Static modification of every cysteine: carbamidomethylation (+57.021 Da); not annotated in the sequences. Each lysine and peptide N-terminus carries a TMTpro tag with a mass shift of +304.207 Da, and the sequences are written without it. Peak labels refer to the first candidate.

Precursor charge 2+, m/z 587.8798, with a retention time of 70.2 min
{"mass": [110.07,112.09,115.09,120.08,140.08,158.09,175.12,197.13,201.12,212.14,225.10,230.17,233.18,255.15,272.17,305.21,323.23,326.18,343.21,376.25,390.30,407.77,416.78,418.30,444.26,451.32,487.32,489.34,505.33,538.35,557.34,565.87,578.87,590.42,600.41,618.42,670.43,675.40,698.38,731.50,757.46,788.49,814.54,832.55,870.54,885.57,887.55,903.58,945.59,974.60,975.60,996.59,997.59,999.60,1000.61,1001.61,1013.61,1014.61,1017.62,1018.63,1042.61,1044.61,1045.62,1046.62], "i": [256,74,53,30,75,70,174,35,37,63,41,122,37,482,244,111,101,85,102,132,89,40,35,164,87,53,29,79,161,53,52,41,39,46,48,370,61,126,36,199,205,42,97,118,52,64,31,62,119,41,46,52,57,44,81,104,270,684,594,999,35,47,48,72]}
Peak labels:
112.09 Imm-R-NH3
158.09 y_1-NH3
175.12 y_1
255.15 y_2-NH3
272.17 y_2
305.21 intact tag
326.18 y_3-NH3
343.21 y_3
390.30 a_1
418.30 b_1
444.26 y_4
487.32 b_2-H2O
505.33 b_2
557.34 y_5
578.87 precursor-H2O²⁺
590.42 a_3
600.41 b_3-H2O
618.42 b_3
670.43 y_6
731.50 b_4
757.46 y_7
814.54 b_5-H2O
832.55 b_5
885.57 b_6-H2O
903.58 b_6
Interpretation: LSLITAPR [99%]
Modified residues: only the fixed ones
Chemical formula: C47[13C]7H96N12[15N]2O14
Calculated mass: 1173.7406 Da
Error: +3.8 ppm
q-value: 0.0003
Protein's organism: Homo sapiens
Order taken from the database: none

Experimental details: Experimental condition: organism: Homo sapiens; influenza A virus; strain: A549; material: cells; fraction: F13. The protein sample was treated with trypsin for digestion. Spectra were acquired by HCD fragmentation.